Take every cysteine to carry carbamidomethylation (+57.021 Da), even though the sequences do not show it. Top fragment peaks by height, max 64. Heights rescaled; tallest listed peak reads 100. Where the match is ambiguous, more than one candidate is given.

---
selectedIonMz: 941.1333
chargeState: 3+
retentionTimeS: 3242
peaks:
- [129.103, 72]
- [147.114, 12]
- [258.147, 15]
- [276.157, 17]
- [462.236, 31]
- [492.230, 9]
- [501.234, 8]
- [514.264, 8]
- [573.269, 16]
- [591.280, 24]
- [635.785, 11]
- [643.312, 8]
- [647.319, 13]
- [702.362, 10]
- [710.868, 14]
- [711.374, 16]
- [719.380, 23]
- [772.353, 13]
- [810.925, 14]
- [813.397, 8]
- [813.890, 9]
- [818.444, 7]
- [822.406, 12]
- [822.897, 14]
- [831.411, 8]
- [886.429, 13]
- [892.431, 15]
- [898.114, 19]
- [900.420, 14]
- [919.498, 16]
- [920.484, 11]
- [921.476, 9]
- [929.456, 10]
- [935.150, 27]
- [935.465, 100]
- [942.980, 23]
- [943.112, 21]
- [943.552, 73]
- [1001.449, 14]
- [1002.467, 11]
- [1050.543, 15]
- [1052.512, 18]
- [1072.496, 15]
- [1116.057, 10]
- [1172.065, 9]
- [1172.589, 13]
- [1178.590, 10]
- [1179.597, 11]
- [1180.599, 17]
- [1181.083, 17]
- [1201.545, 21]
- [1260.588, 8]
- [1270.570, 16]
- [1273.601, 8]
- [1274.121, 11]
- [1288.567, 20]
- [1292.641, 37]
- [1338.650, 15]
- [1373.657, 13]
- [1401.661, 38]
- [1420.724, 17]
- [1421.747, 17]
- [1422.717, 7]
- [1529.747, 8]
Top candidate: ELRDEEQTAESIKNQMTVKEWEK (99%)
Modifications: none; Mass error: +6.4 ppm; Bonds covered: 20 of 22; From protein: DNA replication licensing factor MCM6 (MCM6, Q14566); Protein positions: 314-336; Species: Homo sapiens; Residues whose order the peaks leave open: L2-D4
Assignments: 935.465: precursor-NH3+++; 129.103: y1-H2O; 1401.661: b12; 1292.641: y10; 462.236: y3; 591.280: y4; 719.380: y5; 1201.545: b10; 1288.567: b11; 898.114: y22+++; 276.157: y2; 1420.724: y11; 573.269: y4-H2O; 919.498: y7; 711.374: y11++ iso1; 1270.570: b11-H2O; 1050.543: y8; 1072.496: b9; 258.147: y2-H2O; 900.420: b7; 1001.449: b8; 810.925: y13++; 710.868: y11++; 772.353: b6; 886.429: b15++; 1373.657: a12; 147.114: y1; 822.406: b14++; 635.785: b11-H2O++; 1002.467: b17++; 1179.597: y9 iso1; 1116.057: b19++; 1178.590: y9; 702.362: y11-NH3++; 492.230: b8-H2O++; 813.890: b14-NH3++; 1172.065: b20-NH3++; 643.312: b5; 1529.747: b13; 501.234: b8++; 1273.601: b21++; 514.264: b4; 813.397: b14-H2O++; 818.444: y6

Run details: Sample species: Homo sapiens. Experimental condition: extract: whole proteome; method: triplex SILAC (light/medium/heavy), basic reversed-phase fractionation, Q Exactive; silac mix: light DMSO, medium lenalidomide 1 uM, heavy lenalidomide 10 uM; fraction: 21. Proteins were cut into peptides with trypsin. Frag. method: HCD.